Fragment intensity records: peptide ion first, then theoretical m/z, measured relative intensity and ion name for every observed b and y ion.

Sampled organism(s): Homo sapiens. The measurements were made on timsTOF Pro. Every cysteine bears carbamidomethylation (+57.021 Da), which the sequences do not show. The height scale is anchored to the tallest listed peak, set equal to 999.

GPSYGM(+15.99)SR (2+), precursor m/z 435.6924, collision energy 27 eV
1) 262.151   353 y2
2) 409.186   132 y3
3) 466.208   201 y4
4) 629.271   710 y5
5) 716.303   999 y6

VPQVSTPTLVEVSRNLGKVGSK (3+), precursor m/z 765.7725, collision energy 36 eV
1) 291.166   999 y3
2) 325.187   631 b3
3) 390.235   305 y4
4) 518.330   615 y5
5) 572.844   747 y11 2+
6) 612.335   263 b6
7) 637.365   794 y12 2+
8) 743.441   442 y14 2+
9) 842.491   447 y16 2+
10) 893.015   442 y17 2+
11) 936.531   452 y18 2+
12) 953.541   342 b18 2+
13) 986.065   678 y19 2+
14) 1045.611   410 y10
15) 1050.095   558 y20 2+
16) 1098.621   747 y21 2+

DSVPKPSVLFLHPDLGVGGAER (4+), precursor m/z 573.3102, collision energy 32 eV
1) 304.162   388 y2
2) 375.199   705 y3
3) 432.220   140 y4
4) 489.242   681 y5
5) 554.281   598 y11 2+
6) 588.310   798 y6
7) 645.331   999 y7
8) 660.869   406 b12 2+
9) 684.357   285 y13 2+
10) 711.367   360 b7
11) 740.899   532 y14 2+
12) 758.416   275 y8
13) 766.909   527 b14 2+
14) 790.433   369 y15 2+
15) 810.436   224 b8
16) 823.451   285 b15 2+
17) 833.949   420 y16 2+
18) 851.962   681 b16 2+
19) 873.442   56 y9
20) 882.476   994 y17 2+
21) 970.495   901 y10
22) 995.049   336 y19 2+
23) 1070.588   327 b10
24) 1107.554   42 y11
25) 1183.672   388 b11
26) 1220.638   373 y12
27) 1320.731   313 b12
28) 1367.707   210 y13

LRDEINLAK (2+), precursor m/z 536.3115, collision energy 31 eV
1) 218.150   184 y2
2) 514.262   666 b4
3) 627.346   319 b5
4) 741.389   999 b6
5) 854.473   567 b7
6) 925.510   432 b8

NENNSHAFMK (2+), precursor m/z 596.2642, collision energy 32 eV
1) 358.136   630 b3
2) 425.222   543 y3
3) 496.259   291 y4
4) 720.350   999 y6
5) 767.307   184 b7
6) 834.393   417 y7
7) 914.375   524 b8
8) 948.436   437 y8

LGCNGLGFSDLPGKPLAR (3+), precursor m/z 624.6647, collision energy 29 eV
1) 672.313   382 b7
2) 819.382   851 b8
3) 851.441   354 y16 2+
4) 879.951   488 y17 2+
5) 906.414   999 b9
6) 966.573   129 y9
7) 1053.605   306 y10
8) 1134.525   244 b11

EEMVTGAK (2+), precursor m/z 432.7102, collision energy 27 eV
1) 218.150   542 y2
2) 259.092   517 b2
3) 275.171   487 y3
4) 376.219   442 y4
5) 475.287   412 y5
6) 606.328   999 y6
7) 735.371   581 y7

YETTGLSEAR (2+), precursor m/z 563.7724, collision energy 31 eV
1) 293.113   313 b2
2) 375.199   254 y3
3) 394.161   266 b3
4) 462.231   285 y4
5) 552.230   288 b5
6) 575.315   294 y5
7) 632.336   520 y6
8) 733.384   225 y7
9) 834.432   999 y8
10) 952.426   163 b9
11) 963.474   266 y9

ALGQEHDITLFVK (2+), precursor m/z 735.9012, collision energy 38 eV
1) 506.334   525 y4
2) 636.310   305 b6
3) 720.465   506 y6
4) 751.337   999 b7
5) 864.421   739 b8
6) 965.469   779 b9
7) 1078.553   571 b10
8) 1225.621   272 b11
9) 1286.674   370 y11

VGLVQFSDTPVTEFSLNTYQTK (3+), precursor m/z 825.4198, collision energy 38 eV
1) 248.160   487 y2
2) 369.250   798 b4
3) 539.282   999 y4
4) 754.373   663 y6
5) 764.388   798 y13 2+
6) 846.436   227 b8
7) 867.457   579 y7
8) 872.425   445 y15 2+
9) 947.483   554 b9
10) 954.489   815 y8
11) 1044.536   697 b10
12) 1101.557   118 y9
13) 1159.581   512 y20 2+
14) 1230.600   554 y10

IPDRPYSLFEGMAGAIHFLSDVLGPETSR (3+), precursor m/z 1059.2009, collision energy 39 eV
1) 589.294   425 y5
2) 646.315   403 y6
3) 928.462   708 b17 2+
4) 1058.538   492 b19 2+
5) 1060.527   999 y10
6) 1159.567   708 b21 2+
7) 1173.611   239 y11
8) 1209.102   403 b22 2+